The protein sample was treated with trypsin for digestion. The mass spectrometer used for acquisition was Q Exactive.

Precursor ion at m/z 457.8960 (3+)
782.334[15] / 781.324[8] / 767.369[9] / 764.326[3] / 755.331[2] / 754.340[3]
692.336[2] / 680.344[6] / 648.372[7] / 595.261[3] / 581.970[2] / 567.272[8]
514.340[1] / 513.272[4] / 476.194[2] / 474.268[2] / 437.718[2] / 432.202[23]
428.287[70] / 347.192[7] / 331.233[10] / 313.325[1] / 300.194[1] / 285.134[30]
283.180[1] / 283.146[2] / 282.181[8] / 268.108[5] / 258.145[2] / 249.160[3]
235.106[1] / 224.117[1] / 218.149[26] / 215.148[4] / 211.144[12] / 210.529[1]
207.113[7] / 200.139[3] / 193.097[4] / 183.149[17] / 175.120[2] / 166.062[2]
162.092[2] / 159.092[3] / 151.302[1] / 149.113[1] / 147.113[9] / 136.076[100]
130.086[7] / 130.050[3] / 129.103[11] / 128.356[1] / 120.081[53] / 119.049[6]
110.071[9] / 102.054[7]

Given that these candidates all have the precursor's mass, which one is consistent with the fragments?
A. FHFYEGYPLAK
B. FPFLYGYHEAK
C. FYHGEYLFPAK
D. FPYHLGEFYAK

Selected: A, FHFYEGYPLAK. The b and y ions that match come to 9 for A, 3 for B, 2 for C and 2 for D.

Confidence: near certain, 99%
Ion assignments:
136.076: Y immonium
428.287: y4
120.081: F immonium
285.134: b2
218.149: y2
432.202: b3
183.149: PL-CO internal
211.144: PL internal
129.103: y1-H2O
331.233: y3
147.113: y1
110.071: H immonium
781.324: b6
567.272: a4
282.181: PLA internal
102.054: E immonium
648.372: y6
130.086: y1-NH3
200.139: y2-H2O
595.261: b4